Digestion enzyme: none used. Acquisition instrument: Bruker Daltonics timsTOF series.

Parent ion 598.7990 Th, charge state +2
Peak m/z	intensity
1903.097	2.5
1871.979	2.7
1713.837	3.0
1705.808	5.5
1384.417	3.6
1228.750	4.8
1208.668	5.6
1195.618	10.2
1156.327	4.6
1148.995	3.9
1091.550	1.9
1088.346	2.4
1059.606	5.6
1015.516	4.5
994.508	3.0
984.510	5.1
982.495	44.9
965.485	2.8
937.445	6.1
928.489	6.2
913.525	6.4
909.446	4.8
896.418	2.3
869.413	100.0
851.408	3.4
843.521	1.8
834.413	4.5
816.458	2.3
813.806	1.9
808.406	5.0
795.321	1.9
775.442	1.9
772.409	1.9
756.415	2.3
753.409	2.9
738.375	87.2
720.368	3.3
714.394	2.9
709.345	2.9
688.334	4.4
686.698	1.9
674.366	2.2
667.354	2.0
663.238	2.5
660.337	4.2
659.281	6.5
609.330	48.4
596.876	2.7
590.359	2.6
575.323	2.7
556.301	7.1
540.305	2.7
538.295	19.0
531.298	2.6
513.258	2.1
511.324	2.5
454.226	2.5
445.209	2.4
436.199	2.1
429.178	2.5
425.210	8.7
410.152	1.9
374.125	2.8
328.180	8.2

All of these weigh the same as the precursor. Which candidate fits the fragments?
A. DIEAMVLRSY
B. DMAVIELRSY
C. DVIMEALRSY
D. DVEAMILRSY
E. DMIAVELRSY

C. Matched fragment ions of the b and y series: 6 for A, 7 for B, 9 for C, 7 for D and 7 for E.

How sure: near certain
Marked peaks:
b3: 328.180
y3: 425.210
IMEA internal: 445.209
y4: 538.295
y5: 609.330
y6-18: 720.368
y6: 738.375
y7-18: 851.408
y7: 869.413
b8: 928.489
y8: 982.495
b9: 1015.516